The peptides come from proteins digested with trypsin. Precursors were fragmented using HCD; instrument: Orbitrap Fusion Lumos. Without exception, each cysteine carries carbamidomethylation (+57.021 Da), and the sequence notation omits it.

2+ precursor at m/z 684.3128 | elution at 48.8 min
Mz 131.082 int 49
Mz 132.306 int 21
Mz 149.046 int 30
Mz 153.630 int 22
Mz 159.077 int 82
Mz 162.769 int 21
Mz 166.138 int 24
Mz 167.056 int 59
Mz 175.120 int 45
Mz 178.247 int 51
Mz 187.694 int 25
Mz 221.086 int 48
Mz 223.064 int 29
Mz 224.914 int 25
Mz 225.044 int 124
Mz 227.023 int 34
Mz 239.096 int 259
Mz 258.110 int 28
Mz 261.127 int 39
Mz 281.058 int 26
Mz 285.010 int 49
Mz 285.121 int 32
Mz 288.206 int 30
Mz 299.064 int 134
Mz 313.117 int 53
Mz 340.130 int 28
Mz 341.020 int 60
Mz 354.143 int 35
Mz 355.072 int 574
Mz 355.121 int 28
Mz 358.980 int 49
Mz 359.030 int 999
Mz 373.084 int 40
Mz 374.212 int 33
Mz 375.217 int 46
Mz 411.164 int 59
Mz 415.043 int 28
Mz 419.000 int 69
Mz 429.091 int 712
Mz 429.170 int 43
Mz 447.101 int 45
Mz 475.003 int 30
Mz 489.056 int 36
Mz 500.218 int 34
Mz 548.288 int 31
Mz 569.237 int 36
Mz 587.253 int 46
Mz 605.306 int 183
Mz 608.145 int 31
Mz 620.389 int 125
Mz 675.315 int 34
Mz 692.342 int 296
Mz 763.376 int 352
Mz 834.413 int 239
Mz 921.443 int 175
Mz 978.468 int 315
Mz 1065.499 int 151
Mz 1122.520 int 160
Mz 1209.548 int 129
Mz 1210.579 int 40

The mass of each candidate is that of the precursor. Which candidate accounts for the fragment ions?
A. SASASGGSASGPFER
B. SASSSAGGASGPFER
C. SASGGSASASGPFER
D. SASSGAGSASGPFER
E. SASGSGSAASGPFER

The answer is SASGSGSAASGPFER, option E.

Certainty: 99%
Explained peaks:
131.082,a_2
159.077,b_2
175.120,y_1
285.121,b_4-H2O
429.170,b_6-H2O
548.288,y_4
605.306,y_5
675.315,prec-H2O 2+
692.342,y_6
763.376,y_7
834.413,y_8
921.443,y_9
978.468,y_10
1065.499,y_11
1122.520,y_12
1209.548,y_13